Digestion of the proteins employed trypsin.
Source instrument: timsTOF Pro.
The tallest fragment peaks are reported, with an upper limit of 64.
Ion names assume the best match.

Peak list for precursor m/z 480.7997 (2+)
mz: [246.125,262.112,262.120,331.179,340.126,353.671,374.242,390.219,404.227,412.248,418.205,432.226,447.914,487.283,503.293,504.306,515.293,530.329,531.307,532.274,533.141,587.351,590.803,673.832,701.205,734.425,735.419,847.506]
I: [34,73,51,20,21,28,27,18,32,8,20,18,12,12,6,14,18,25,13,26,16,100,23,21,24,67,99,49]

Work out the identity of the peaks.
587.351 is b6, 734.425 is y8, 262.120 is internal FGG, 847.506 is y9, 374.242 is b3, 530.329 is y6

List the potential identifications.
LIFGGVGLGK, 0.99

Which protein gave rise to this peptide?
Chromosomal replication initiator protein DnaA (dnaA, A0A1J7BZ45), residues 177 to 186.

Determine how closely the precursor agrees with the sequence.
The calculated value is m/z 480.7975, and the resulting error is +4.6 ppm.